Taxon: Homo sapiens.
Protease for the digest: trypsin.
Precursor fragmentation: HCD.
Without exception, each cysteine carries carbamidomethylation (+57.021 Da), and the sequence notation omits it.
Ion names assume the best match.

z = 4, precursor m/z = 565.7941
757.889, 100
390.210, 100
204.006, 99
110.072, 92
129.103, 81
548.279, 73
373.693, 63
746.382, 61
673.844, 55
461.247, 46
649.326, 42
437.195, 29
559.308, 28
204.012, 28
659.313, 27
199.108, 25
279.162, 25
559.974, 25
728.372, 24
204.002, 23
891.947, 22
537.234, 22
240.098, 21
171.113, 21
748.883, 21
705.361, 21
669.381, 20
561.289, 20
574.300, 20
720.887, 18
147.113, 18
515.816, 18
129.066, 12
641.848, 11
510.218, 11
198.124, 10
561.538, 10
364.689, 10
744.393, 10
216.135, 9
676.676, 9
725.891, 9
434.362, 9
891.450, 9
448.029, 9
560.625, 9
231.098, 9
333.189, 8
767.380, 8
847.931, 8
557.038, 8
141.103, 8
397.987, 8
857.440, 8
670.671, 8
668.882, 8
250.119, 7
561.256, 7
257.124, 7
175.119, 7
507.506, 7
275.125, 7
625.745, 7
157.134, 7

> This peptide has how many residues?
Its length is 23 residues.

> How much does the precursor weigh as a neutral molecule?
Multiplying (m/z − 1.00728) by 4 gives a neutral mass of 2259.147 Da.

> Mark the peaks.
[(175.119, "y1"), (333.189, "y3"), (390.210, "y4"), (461.247, "y5"), (548.279, "y6"), (649.326, "y7"), (746.382, "y8"), (373.693, "y8^2"), (216.135, "b2"), (574.300, "b6"), (673.844, "b13^2"), (757.889, "b15^2"), (728.372, "y8-H2O"), (364.689, "y8-H2O^2"), (198.124, "b2-H2O"), (199.108, "b2-NH3"), (748.883, "b15-H2O^2"), (847.931, "b17-H2O^2"), (891.450, "b18-H2O^2"), (891.947, "b18-NH3^2"), (561.289, "p-H2O^4"), (561.538, "p-NH3^4"), (129.066, "AG internal"), (171.113, "GL internal")]

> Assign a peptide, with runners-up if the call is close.
1) KSPFGGLGTM(+15.99)KPEPAPTSAGASR, 0.99

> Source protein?
Trinucleotide repeat-containing gene 18 protein (TNRC18, O15417), residues 610 to 632.

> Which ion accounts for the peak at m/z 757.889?
m/z 757.889 is identified as b15^2, representing the first 15 residues (KSPFGGLGTMKPEPA), charge 2+.

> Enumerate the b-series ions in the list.
b2, b6, b13 and b15.

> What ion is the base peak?
m/z 757.889 corresponds to b15^2, i.e. the first 15 residues (KSPFGGLGTMKPEPA), charge 2+.